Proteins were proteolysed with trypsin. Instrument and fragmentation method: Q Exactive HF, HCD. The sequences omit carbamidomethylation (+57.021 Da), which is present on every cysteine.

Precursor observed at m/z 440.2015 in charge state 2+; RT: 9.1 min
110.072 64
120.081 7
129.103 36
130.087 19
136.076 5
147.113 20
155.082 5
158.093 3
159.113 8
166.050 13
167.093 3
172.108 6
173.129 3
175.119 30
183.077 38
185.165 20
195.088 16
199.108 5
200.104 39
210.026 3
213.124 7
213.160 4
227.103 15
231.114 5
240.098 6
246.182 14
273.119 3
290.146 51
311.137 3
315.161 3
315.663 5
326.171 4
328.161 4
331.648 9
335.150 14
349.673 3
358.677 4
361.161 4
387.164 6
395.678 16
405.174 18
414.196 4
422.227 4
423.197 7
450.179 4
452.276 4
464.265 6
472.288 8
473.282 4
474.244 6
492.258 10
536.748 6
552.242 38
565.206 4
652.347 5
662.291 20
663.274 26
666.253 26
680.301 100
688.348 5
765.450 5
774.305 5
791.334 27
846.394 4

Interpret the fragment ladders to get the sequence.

From precursor m/z 440.2015 and charge 2+, the neutral mass comes to 878.388 Da.

We read the y series from the C-terminus, starting from water plus a proton (19.018):
y1 175.119: +156.101 = R
y2 290.146: +115.027 = D
y3 405.174: +115.028 = D
y4 552.242: +147.068 = F
y5 680.301: +128.059 = Q
Step from the final y ion to the whole peptide (MH+): 199.09 = a gap that may be A + Q (this step gives no order)

Reading the b ions from the N-terminus, with a proton (1.007) as the start:
b2 200.104: +199.097 = a gap that may be A + Q (this step gives no order)
b3 328.161: +128.057 = Q

That gives <199.097>QFDDR; these steps do not settle the rest.

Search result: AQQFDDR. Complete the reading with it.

Gap 199.097 -> AQ (199.096)
Calculated mass 878.388 Da; observed 878.388 Da.

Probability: 99%
Peak labels:
ion	m/z
y1	175.119
y2	290.146
y3	405.174
y4	552.242
y5	680.301
b2	200.104
b3	328.161
y1-NH3	158.093
y2-NH3	273.119
y3-H2O	387.164
y5-H2O	662.291
y5-NH3	663.274
y5-H2O^2+	331.648
y6-NH3	791.334
y6-H2O^2+	395.678
b2-NH3	183.077
b3-NH3	311.137
a2	172.108
imm. F	120.081